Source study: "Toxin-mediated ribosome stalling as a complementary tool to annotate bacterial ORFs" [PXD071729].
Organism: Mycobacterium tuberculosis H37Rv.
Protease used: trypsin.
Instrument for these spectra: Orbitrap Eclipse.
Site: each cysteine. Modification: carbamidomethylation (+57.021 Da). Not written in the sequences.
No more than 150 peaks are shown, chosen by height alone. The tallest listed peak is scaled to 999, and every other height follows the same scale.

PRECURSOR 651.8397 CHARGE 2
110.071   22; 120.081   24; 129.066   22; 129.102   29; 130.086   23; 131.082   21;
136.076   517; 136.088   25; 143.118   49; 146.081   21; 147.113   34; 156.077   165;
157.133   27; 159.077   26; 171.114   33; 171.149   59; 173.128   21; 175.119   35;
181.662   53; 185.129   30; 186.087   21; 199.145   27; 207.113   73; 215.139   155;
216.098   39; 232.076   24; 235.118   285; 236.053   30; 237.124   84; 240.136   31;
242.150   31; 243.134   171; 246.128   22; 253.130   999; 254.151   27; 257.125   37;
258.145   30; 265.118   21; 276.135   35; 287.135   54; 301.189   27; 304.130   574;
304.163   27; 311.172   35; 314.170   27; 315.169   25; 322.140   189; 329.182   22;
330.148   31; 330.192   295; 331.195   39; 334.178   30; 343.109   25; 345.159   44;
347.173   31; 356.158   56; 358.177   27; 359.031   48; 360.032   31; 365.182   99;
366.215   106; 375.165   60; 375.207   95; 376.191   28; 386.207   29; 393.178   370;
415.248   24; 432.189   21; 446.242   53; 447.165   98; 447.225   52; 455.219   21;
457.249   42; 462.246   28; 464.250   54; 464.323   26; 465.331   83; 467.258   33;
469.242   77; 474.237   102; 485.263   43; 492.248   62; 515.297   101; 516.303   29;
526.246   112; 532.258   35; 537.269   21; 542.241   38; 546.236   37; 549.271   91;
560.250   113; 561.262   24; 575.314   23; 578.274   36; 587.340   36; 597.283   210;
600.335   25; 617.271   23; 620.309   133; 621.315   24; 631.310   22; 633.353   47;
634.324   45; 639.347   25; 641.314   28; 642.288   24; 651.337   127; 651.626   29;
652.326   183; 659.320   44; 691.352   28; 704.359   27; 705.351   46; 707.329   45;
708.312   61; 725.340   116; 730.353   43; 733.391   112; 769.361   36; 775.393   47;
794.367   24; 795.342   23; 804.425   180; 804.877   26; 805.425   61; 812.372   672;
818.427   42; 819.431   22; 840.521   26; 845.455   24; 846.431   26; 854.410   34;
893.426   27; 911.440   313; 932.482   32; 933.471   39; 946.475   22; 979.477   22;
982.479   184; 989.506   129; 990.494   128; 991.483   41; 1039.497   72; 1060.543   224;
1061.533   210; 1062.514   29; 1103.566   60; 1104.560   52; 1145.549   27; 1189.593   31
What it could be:
#1 LEAGQALASSPMK | 0.99
Chemical formula: C55H95N15O19S | Calculated monoisotopic mass: 1301.6649 Da | Error: -0.1 ppm | Intensity explained: 16% | Bond coverage: 11 of 12 | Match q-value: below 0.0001 | Source protein: Probable arylsulfatase AtsB (Aryl-sulfate sulphohydrolase) (Sulfatase) (atsB, O65931) | Taxon: Mycobacterium tuberculosis | Neutral mass: 1301.665 Da
Fragment assignments:
129.10  y_1-H2O
130.09  y_1-NH3
147.11  y_1
215.14  a_2
243.13  b_2
314.17  b_3
358.18  y_3-NH3
375.21  y_3
462.25  y_4
549.27  y_5
620.31  y_6
621.32  y_6 M+1
733.39  y_7
804.43  y_8
805.43  y_8 M+1
911.44  b_10-NH3
932.48  y_9
989.51  y_10
1060.54  y_11
1189.59  y_12
Likely also present: TYGGAYIAMNSR [z=2] - y_1 175.12, b_2 265.12, b_3 322.14, y_3 376.19, y_5 578.27, y_6 691.35, y_9 982.48, y_10 1039.50